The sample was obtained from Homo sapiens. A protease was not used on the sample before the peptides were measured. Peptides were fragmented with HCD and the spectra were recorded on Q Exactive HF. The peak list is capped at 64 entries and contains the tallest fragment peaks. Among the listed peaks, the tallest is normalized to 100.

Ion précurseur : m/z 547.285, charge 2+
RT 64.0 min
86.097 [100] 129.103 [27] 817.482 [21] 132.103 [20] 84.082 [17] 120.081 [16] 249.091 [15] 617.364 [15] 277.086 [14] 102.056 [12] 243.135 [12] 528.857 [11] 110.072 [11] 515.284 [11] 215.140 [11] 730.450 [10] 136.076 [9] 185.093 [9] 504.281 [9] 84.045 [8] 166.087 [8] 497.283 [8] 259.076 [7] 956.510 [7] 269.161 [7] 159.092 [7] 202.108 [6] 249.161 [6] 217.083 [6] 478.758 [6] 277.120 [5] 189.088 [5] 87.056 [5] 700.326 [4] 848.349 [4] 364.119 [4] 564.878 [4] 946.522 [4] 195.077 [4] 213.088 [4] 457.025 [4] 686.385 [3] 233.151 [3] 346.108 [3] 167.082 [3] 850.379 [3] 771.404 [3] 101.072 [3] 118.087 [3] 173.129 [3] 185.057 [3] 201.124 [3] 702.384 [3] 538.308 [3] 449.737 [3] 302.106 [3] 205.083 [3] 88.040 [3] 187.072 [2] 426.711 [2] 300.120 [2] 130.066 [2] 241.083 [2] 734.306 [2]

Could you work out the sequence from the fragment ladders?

A neutral mass of 1092.555 Da follows from the precursor at m/z 547.285 with charge 2+.

y-ion series, C-terminus onward, starting at 19.018 (water plus a proton):
y1 132.103: +113.085 = L/I
y(n) 504.281: +372.178 = possibly W + W
y(n) 617.364: +113.083 = L/I
y(n) 730.450: +113.086 = L/I
y(n) 817.482: +87.032 = S
y(n) 946.522: +129.040 = E
Spacing between the final y ion and MH+: 147.04 = M(+15.99)

Beginning at a proton (1.007), read the b ions from the N-terminus:
b2 277.086: +276.079 = a gap that may be E + M(+15.99) (this step gives no order)
b3 364.119: +87.033 = S

Putting the steps together: M(+15.99)ESLL[372.178 Da]L. This is not a full sequence. I and L are not distinguished.

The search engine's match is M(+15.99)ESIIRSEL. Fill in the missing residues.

Gap 372.178 -> RSE (372.176)
Total: 1092.549 Da calculated, 1092.555 Da from the precursor.

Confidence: high, 99%
Fragment ions:
y1 132.103
y4 504.281
y5 617.364
y6 730.450
y7 817.482
y8 946.522
b2 277.086
b3 364.119
y2-H2O 243.135
b2-CH4SO 213.088
b2-H2O 259.076
b3-CH4SO 300.120
b3-H2O 346.108
a2 249.091
precursor-CH4SO²⁺ 515.284
internal SI-CO 173.129
internal ES-CO 189.088
internal SI 201.124
internal ES 217.083
immonium E-H2O 84.045
immonium L/I 86.097
immonium E 102.056